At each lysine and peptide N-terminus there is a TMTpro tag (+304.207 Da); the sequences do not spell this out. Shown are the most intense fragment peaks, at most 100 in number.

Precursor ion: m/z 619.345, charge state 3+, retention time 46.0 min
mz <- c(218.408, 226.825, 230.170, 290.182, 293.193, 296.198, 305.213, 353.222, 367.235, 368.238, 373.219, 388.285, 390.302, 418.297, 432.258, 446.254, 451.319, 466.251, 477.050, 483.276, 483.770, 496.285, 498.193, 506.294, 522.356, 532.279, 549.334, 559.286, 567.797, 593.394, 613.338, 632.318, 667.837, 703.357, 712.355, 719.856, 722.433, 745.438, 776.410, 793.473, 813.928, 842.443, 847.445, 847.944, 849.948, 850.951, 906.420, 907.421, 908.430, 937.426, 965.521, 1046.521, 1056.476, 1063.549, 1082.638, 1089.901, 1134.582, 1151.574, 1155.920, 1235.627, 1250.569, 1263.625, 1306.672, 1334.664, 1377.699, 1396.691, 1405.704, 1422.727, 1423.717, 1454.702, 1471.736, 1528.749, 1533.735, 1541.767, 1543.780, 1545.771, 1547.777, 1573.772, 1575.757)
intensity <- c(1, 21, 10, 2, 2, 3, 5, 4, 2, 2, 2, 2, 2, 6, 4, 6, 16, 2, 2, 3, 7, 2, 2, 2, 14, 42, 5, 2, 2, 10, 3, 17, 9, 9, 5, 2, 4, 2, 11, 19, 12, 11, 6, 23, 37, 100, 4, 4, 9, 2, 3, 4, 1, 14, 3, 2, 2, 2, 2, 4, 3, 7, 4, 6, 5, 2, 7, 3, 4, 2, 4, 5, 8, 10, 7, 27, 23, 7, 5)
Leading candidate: IMRGEGDAEAAK
Confidence: confident, 99%
Mods: only the fixed ones | Chemical formula: C66[13C]14H136N18[15N]4O25S | Monoisotopic mass: 1855.0119 Da | Share of listed intensity explained: 37% | Measured neutral mass: 1855.013 Da | Residues the ladder does not order: G4-E5, G6-D7
Fragment annotation: b(7)++ = 532.28; y(5) = 793.47; b(9)++ = 632.32; y(1) = 451.32; y(2) = 522.36; b(7) = 1063.55; y(3) = 593.39; b(10)++ = 667.84; b(11)++ = 703.36; b(9) = 1263.63; b(11) = 1405.70; b(1) = 418.30; b(10) = 1334.66; b(5)++ = 446.25; a(11) = 1377.70; intact tag = 305.21; b(2) = 549.33; b(7)-NH3 = 1046.52; a(9) = 1235.63; b(3)++ = 353.22; a(10) = 1306.67; y(4) = 722.43; p-H2O+++ = 613.34; y(7) = 965.52; a(1) = 390.30; b(6)-NH3++ = 466.25; b(8) = 1134.58; y(9) = 1151.57; b(8)++ = 567.80; b(4)-NH3 = 745.44; b(8)-NH3++ = 559.29; b(4)-NH3++ = 373.22

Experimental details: Proteolysis was carried out with trypsin. Spectra from Orbitrap Fusion Lumos.